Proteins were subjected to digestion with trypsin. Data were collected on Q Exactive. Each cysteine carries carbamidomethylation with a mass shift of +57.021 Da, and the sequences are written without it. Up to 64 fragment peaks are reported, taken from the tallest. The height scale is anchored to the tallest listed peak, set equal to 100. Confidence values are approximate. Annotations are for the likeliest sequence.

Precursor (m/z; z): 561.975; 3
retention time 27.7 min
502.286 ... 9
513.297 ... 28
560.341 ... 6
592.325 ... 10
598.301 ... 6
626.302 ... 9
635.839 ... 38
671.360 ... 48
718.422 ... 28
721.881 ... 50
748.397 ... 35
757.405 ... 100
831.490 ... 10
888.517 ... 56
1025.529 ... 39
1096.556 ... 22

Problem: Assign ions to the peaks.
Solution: 513.297 = y_11++, 560.341 = y_6, 592.325 = y_13++, 598.301 = b_14++, 635.839 = y_14++, 671.360 = y_15++, 718.422 = y_8, 721.881 = y_16++, 748.397 = y_17-H2O++, 757.405 = y_17++, 831.490 = y_9, 888.517 = y_10

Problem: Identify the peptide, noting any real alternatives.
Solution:
1. GIATASSAHGLGTAALSAK (0.99)

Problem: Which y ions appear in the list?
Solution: y6, y8, y9, y10, y11, y13, y14, y15, y16 and y17.

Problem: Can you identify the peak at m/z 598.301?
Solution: The ion at m/z 598.301 is b_14++, corresponding to the first 14 residues (GIATASSAHGLGTA), charge 2+.